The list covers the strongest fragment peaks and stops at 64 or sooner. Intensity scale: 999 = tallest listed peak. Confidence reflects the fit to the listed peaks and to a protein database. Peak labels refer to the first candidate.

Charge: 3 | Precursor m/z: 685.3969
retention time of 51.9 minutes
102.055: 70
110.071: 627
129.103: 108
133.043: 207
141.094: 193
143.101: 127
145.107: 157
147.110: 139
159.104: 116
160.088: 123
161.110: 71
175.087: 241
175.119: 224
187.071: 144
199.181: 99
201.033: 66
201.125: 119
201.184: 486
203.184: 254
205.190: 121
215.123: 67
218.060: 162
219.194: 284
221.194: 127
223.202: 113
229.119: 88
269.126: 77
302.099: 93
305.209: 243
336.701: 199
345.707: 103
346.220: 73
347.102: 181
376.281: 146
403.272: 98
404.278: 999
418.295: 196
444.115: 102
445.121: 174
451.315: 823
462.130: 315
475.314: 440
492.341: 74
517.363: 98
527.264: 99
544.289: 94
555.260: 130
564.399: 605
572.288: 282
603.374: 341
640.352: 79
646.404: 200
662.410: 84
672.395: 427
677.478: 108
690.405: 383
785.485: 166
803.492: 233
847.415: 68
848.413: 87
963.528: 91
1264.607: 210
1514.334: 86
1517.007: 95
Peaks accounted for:
m/z 102.055: immonium E
m/z 133.043: immonium C(cam)
m/z 302.099: GED internal
m/z 305.209: cleaved tag
m/z 347.102: C(cam)GE internal
m/z 376.281: a1
m/z 404.278: b1
m/z 451.315: y1
m/z 462.130: C(cam)GED internal
m/z 475.314: b2
m/z 564.399: y2
m/z 603.374: b3
m/z 662.410: a4
m/z 672.395: b4-H2O
m/z 677.478: y3
m/z 690.405: b4
m/z 785.485: b5-H2O
m/z 803.492: b5
m/z 1264.607: b9
Candidate peptides: {"(itraq8)-VAQSLC(cam)GEDLIIK(itraq8)": 0.99}
Mods: an iTRAQ 8-plex tag on the N-terminus, carbamidomethylation on C6 and an iTRAQ 8-plex tag on K13
Precursor error: -0.7 ppm
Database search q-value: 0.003
Source protein: TAR DNA-binding protein 43 (Tardbp, A0A8I6GLU8)
Location: 239-251
Precursor neutral mass: 2053.169 Da

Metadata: Sample: Rattus rattus. The sample: material: INS-1E insulinoma cells; strain: INS-1E. Proteins were proteolysed with trypsin. The spectra come from LTQ Orbitrap Velos, and fragmentation was by HCD.